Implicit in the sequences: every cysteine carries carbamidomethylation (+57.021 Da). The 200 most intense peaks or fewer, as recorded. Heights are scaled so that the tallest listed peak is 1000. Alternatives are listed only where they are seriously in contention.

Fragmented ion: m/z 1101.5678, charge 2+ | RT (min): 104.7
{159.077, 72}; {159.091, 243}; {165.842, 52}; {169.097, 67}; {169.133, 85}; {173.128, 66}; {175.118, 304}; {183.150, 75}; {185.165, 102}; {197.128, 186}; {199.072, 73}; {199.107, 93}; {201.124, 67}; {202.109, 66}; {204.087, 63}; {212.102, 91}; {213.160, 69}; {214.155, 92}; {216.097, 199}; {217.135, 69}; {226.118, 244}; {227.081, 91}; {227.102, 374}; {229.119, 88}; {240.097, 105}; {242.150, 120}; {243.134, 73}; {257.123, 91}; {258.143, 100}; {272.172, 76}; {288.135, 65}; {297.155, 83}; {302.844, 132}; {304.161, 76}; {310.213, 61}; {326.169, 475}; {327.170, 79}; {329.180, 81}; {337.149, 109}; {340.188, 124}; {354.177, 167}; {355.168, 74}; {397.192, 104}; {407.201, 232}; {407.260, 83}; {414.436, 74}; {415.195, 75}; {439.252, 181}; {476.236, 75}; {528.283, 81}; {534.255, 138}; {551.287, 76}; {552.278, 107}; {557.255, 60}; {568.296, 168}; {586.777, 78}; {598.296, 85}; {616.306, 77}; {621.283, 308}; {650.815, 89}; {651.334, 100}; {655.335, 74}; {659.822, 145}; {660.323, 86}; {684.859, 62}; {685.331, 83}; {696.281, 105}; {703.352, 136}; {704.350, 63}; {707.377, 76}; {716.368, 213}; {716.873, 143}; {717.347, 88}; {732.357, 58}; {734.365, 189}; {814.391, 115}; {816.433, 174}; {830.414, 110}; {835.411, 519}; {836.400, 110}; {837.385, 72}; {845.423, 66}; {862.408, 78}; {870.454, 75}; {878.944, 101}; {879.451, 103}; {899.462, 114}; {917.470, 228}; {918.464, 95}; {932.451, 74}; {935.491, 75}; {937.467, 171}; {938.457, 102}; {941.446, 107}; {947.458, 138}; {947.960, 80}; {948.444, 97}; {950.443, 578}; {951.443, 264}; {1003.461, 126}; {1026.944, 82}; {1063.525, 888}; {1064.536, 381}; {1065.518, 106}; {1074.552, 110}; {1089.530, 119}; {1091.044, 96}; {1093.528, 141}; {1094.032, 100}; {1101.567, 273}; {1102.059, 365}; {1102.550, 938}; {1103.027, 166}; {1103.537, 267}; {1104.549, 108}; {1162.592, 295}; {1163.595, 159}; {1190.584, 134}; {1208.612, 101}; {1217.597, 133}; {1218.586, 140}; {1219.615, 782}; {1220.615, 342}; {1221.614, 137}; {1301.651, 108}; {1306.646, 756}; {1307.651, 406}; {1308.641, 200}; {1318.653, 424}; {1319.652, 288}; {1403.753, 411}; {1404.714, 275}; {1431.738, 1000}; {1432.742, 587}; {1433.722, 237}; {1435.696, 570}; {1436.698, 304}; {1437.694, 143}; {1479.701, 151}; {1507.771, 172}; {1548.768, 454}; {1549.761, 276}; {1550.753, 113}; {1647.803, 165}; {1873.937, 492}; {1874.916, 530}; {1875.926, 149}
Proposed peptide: SQLPEVLESGVLDTLSTEER
Est. probability: 0.90
Mods: none | Formula: C93H156N24O37 | Theoretical neutral mass: 2201.1063 Da | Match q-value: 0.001 | Observed mass: 2201.121 Da | Residues the ladder does not order: S1-Q2, P4-V6, T17-E18
Assignments:
ion	m/z
y(9)	1063.525
y(11)	1219.615
y(12)	1306.646
y(8)	950.443
y(13)	1435.696
y(7)	835.411
y(17)	1873.937
int(PEV)	326.169
y(14)	1548.768
y(12) 13C	1307.651
y(9) 13C	1064.536
y(11) 13C	1220.615
y(5)	621.283
y(13) 13C	1436.698
y(1)	175.118
y(10)	1162.592
y(14) 13C	1549.761
y(8) 13C	951.443
b(2)	216.097
y(6)	734.365
int(LPEV)	439.252
y(17)^2	937.467
int(PEVLE)	568.296
y(10) 13C	1163.595
y(13) 13C2	1437.694
y(4)	534.255
y(11) 13C2	1221.614
int(LPE)	340.188
y(14) 13C2	1550.753
y(6)-17	717.347
b(3)	329.180
int(PEV) 13C	327.170
y(2)	304.161
y(3)-18	415.195
b(2)-17	199.072

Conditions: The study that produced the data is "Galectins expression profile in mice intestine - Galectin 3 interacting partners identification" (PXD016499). Material from Mus musculus was analysed. Sample details: strain: C57BL/6; material: jejunum enterocytes. Proteins were digested with trypsin. The data were collected using HCD fragmentation.